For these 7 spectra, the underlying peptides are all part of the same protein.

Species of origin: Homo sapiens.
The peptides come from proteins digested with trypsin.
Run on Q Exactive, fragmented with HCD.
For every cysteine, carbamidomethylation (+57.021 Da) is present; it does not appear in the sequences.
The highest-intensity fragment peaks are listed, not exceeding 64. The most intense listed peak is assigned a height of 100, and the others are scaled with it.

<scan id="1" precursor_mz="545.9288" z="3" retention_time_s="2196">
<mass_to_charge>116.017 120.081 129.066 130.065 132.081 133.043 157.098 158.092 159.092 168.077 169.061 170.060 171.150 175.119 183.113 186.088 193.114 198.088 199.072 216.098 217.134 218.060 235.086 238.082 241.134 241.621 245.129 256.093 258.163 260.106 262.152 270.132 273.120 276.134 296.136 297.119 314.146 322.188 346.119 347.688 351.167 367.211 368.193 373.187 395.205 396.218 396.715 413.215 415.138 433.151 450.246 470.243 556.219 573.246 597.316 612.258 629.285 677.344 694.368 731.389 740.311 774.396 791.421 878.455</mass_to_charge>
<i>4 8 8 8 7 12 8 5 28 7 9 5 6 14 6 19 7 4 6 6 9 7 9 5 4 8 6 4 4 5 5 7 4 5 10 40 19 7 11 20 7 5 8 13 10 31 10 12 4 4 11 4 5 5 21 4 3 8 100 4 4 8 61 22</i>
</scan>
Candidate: QGQVCGQSPPFQFR, 99%
Explained peaks:
* 120.081 = immonium F
* 133.043 = immonium C(cam)
* 158.092 = a2
* 168.077 = b2-H2O
* 169.061 = b2-NH3
* 175.119 = y1
* 186.088 = b2
* 198.088 = int. QS-H2O
* 216.098 = int. QS
* 217.134 = int. PF-CO
* 218.060 = int. CG
* 245.129 = int. PF
* 260.106 = int. VC
* 273.120 = int. GQS
* 276.134 = int. FQ
* 296.136 = b3-H2O
* 297.119 = b3-NH3
* 314.146 = b3
* 322.188 = y2
* 346.119 = int. CGQ
* 347.688 = y5^2
* 373.187 = int. PFQ
* 395.205 = b4-H2O
* 396.218 = y6^2
* 413.215 = b4
* 433.151 = int. CGQS
* 450.246 = y3
* 470.243 = int. PPFQ
* 556.219 = b5-NH3
* 573.246 = b5
* 597.316 = y4
* 612.258 = b6-H2O
* 677.344 = y5-NH3
* 694.368 = y5
* 740.311 = b7-H2O
* 774.396 = y6-NH3
* 791.421 = y6
* 878.455 = y7

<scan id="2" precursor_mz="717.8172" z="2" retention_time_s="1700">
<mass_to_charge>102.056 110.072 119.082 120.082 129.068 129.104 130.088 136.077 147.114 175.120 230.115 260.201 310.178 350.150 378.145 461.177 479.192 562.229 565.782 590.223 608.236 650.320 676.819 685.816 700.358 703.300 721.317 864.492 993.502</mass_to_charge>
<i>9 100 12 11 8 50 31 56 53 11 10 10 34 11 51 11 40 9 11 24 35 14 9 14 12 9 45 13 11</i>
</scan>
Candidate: (-17.03)-QEHTELM(+15.99)EQYK, 99%
Explained peaks:
* 102.056 = immonium E
* 110.072 = immonium H
* 129.104 = y1-H2O
* 130.088 = y1-NH3
* 136.077 = immonium Y
* 147.114 = y1
* 310.178 = y2
* 350.150 = a3
* 378.145 = b3
* 461.177 = b4-H2O
* 479.192 = b4
* 590.223 = b5-H2O
* 608.236 = b5
* 650.320 = y5-CH4SO
* 685.816 = precursor-CH4SO^2
* 703.300 = b6-H2O
* 721.317 = b6

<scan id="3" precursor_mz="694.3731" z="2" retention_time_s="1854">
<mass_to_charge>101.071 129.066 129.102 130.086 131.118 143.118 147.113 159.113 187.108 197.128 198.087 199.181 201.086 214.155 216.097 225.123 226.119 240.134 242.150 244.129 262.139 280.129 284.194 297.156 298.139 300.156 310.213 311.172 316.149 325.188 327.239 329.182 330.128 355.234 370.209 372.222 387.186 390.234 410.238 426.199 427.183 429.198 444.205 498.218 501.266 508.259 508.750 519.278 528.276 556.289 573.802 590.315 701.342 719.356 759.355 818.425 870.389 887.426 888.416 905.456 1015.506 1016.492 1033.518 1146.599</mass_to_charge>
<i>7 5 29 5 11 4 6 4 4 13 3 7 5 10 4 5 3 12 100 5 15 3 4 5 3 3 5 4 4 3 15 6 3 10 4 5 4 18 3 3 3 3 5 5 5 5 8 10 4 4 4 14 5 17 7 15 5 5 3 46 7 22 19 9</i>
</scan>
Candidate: AGLLQSVEAEKDK, 99%
Explained peaks:
* 101.071 = a2
* 129.066 = b2
* 129.102 = y1-H2O
* 130.086 = y1-NH3
* 147.113 = y1
* 159.113 = int. SV-CO
* 187.108 = int. SV
* 198.087 = int. QS-H2O
* 201.086 = int. EA
* 214.155 = a3
* 216.097 = int. QS
* 242.150 = b3
* 244.129 = y2-H2O
* 262.139 = y2
* 284.194 = int. GLL
* 298.139 = int. SVE-H2O
* 300.156 = int. VEA
* 311.172 = int. LQS-H2O
* 316.149 = int. SVE
* 327.239 = a4
* 329.182 = int. LQS
* 330.128 = int. EAE
* 355.234 = b4
* 372.222 = y3-H2O
* 387.186 = int. SVEA
* 390.234 = y3
* 429.198 = int. VEAE
* 444.205 = int. QSVE
* 501.266 = y4-H2O
* 508.259 = y9-H2O^2
* 508.750 = y9-NH3^2
* 519.278 = y4
* 573.802 = y10^2
* 590.315 = y5
* 701.342 = y6-H2O
* 719.356 = y6
* 818.425 = y7
* 905.456 = y8
* 1015.506 = y9-H2O
* 1016.492 = y9-NH3
* 1033.518 = y9
* 1146.599 = y10

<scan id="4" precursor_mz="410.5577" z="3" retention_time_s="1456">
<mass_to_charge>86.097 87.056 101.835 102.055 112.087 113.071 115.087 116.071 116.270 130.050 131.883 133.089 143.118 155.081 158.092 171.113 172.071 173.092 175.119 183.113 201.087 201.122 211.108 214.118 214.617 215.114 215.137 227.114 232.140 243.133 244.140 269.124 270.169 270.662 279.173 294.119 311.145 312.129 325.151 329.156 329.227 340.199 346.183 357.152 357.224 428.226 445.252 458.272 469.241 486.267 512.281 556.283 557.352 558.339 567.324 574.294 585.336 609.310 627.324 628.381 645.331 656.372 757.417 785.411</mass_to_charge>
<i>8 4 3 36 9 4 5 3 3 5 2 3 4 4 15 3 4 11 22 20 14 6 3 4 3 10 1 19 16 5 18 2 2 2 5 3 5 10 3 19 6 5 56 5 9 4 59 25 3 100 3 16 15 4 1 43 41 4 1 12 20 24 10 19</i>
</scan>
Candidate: SRLEVAEVNGR, 99%
Explained peaks:
* 86.097 = immonium L/I
* 87.056 = immonium N
* 102.055 = immonium E
* 112.087 = immonium R-NH3
* 143.118 = int. VA-CO
* 158.092 = y1-NH3
* 171.113 = int. VA
* 172.071 = int. NG
* 173.092 = int. AE-CO
* 175.119 = y1
* 201.087 = int. AE
* 214.118 = int. VN
* 214.617 = y4-NH3^2
* 215.114 = y2-NH3
* 215.137 = int. LE-CO
* 227.114 = b2-NH3
* 232.140 = y2
* 243.133 = int. LE
* 244.140 = b2
* 329.156 = y3-NH3
* 329.227 = a3
* 340.199 = b3-NH3
* 346.183 = y3
* 357.224 = b3
* 428.226 = y4-NH3
* 445.252 = y4
* 458.272 = a4
* 469.241 = b4-NH3
* 486.267 = b4
* 556.283 = y5-H2O
* 567.324 = b5-H2O
* 574.294 = y5
* 585.336 = b5
* 627.324 = y6-H2O
* 628.381 = a6
* 645.331 = y6
* 656.372 = b6
* 757.417 = a7
* 785.411 = b7

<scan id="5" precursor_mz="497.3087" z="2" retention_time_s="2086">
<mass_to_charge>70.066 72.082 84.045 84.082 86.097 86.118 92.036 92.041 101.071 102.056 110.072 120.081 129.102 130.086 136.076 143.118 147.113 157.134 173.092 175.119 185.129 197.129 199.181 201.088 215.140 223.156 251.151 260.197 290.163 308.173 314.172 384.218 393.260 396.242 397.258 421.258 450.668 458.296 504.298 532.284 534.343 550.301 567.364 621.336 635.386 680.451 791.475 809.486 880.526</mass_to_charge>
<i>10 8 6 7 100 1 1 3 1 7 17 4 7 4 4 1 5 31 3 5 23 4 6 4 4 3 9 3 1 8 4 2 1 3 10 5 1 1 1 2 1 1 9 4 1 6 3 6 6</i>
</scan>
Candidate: LAELGLHLK, 99%
Explained peaks:
* 84.045 = immonium E-H2O
* 84.082 = immonium K-NH3
* 86.097 = immonium L/I
* 102.056 = immonium E
* 110.072 = immonium H
* 129.102 = y1-H2O
* 130.086 = y1-NH3
* 147.113 = y1
* 157.134 = a2
* 173.092 = int. AE-CO
* 185.129 = b2
* 201.088 = int. AE
* 223.156 = int. LH-CO
* 251.151 = int. LH
* 260.197 = y2
* 308.173 = int. GLH
* 314.172 = b3
* 396.242 = y7-H2O^2
* 397.258 = y3
* 421.258 = int. LGLH
* 567.364 = y5
* 680.451 = y6
* 791.475 = y7-H2O
* 809.486 = y7
* 880.526 = y8

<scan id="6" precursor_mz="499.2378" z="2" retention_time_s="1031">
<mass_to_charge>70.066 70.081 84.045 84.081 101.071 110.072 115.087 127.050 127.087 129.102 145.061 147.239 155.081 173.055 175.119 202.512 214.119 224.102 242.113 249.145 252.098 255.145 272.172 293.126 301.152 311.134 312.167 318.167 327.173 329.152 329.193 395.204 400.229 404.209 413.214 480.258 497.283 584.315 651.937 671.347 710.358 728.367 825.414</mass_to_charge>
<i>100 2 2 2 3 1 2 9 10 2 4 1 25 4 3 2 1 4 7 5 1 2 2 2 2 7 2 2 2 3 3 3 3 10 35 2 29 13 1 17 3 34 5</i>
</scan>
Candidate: GDPGSSPAGPR, 99%
Explained peaks:
* 70.066 = immonium P
* 127.087 = int. PG-CO
* 145.061 = a2
* 155.081 = int. PG
* 173.055 = b2
* 175.119 = y1
* 242.113 = a3
* 249.145 = y5^2
* 252.098 = b3-H2O
* 255.145 = y2-NH3
* 272.172 = y2
* 312.167 = y3-NH3
* 327.173 = y7-H2O^2
* 329.193 = y3
* 400.229 = y4
* 404.209 = y9-H2O^2
* 413.214 = y9^2
* 480.258 = y5-NH3
* 497.283 = y5
* 584.315 = y6
* 671.347 = y7
* 710.358 = y8-H2O
* 728.367 = y8
* 825.414 = y9

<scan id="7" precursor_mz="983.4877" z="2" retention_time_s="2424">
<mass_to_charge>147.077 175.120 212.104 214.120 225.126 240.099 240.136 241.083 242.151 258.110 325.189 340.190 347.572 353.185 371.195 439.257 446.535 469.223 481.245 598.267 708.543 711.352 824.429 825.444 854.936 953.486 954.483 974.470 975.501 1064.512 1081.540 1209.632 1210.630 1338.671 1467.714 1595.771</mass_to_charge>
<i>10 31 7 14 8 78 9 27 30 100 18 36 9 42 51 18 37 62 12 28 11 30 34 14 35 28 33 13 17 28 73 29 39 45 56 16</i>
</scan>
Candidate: EQLQEEKQELLEYMR, 99%
Explained peaks:
* 175.120 = y1
* 240.099 = b2-H2O
* 241.083 = b2-NH3
* 242.151 = int. QL
* 258.110 = b2
* 353.185 = b3-H2O
* 371.195 = b3
* 469.223 = y3
* 481.245 = b4-H2O
* 598.267 = y4
* 711.352 = y5
* 824.429 = y6
* 854.936 = y13^2
* 953.486 = y7
* 954.483 = y7 iso1
* 974.470 = precursor-H2O^2
* 1064.512 = y8-NH3
* 1081.540 = y8
* 1209.632 = y9
* 1210.630 = y9 iso1
* 1338.671 = y10
* 1467.714 = y11
* 1595.771 = y12

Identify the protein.
Calcium-binding and coiled-coil domain-containing protein 1 (CALCOCO1, Q9P1Z2).

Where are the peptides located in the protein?
QGQVCGQSPPFQFR (106-119), QEHTELMEQYK (193-203), SRLEVAEVNGR (383-393), LAELGLHLK (394-402), AGLLQSVEAEKDK (413-425), EQLQEEKQELLEYMR (487-501), GDPGSSPAGPR (558-568).

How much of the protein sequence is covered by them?
84 of 691 residues, which is 12%.